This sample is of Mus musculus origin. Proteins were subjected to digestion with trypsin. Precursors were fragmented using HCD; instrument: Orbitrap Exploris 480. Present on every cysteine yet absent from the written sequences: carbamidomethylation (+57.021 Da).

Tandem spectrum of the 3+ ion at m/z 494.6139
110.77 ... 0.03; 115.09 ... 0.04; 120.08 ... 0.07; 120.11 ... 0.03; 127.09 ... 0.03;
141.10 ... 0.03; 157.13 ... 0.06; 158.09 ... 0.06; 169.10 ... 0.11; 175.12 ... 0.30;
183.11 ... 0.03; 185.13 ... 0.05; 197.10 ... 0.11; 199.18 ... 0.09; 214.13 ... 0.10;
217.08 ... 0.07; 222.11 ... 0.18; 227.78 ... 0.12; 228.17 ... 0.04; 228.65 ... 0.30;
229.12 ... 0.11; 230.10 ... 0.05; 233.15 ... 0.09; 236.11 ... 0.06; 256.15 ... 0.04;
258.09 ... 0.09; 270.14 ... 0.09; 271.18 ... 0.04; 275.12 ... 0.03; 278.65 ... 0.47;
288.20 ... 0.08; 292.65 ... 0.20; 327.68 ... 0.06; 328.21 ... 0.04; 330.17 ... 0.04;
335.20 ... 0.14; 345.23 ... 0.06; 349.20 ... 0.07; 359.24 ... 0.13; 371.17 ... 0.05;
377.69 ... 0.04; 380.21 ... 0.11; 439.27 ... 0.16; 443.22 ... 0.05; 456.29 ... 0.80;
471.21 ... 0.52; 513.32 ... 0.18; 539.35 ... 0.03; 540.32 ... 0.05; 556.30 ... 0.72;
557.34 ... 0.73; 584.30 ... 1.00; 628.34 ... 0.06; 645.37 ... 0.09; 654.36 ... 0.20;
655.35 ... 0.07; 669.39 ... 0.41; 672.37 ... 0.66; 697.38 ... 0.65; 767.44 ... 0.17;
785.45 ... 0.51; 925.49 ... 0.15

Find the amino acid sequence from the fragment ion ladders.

The precursor at m/z 494.6139 with charge 3+ has a neutral mass of 1480.820 Da.

From a start of water plus a proton (19.018), the y ions read from the C-terminal end:
y1 175.12: +156.10 = R
y2 288.20: +113.08 = L/I
y3 359.24: +71.04 = A
y4 456.29: +97.05 = P
y5 557.34: +101.05 = T
y6 672.37: +115.03 = D
y7 785.45: +113.08 = L/I
From the last y ion to the intact peptide (MH+): 696.38 = an unassigned stretch

Take a proton (1.007) as the start and read the b series from the N-terminus:
b2 214.13: +213.12 = a gap that fits G + R, or N + V (order open)
b4 471.21: +257.08 = a gap that fits C(+57.02) + P (order open)
b5 584.30: +113.09 = L/I
b6 697.38: +113.08 = L/I
b8 925.49: +228.11 = a gap that fits D + L/I, or E + V, or M + P (order open)

The steps fix [213.12][257.08]LLLDTPALR, where a mass stands for residues that they leave open. Mass does not tell L from I, so L stands for either.

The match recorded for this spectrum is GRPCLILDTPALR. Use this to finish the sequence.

The gap of 213.12 is GR, calculated 213.123.
The gap of 257.08 is PC[Carbamidomethyl], calculated 257.083.
Whole peptide: calculated 1480.818 Da, measured 1480.820.

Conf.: confident
Peak annotations: 175.12 [y1] | 288.20 [y2] | 359.24 [y3] | 456.29 [y4] | 228.65 [y4(2+)] | 557.34 [y5] | 672.37 [y6] | 785.45 [y7] | 214.13 [b2] | 471.21 [b4] | 236.11 [b4(2+)] | 584.30 [b5] | 292.65 [b5(2+)] | 697.38 [b6] | 349.20 [b6(2+)] | 925.49 [b8] | 654.36 [b12(2+)] | 158.09 [y1-NH3] | 271.18 [y2-NH3] | 439.27 [y4-NH3] | 540.32 [y5-NH3] | 655.35 [y6-NH3] | 327.68 [y6-H2O(2+)] | 767.44 [y7-H2O] | 197.10 [b2-NH3] | 443.22 [a4] | 556.30 [a5] | 669.39 [a6] | 141.10 [internal PA-CO] | 157.13 [internal AL-CO] | 169.10 [internal PA] | 185.13 [internal AL] | 217.08 [internal DT] | 229.12 [internal LD] | 230.10 [internal PC-CO] | 258.09 [internal PC] | 270.14 [internal TPA] | 330.17 [internal LDT] | 371.17 [internal PCL]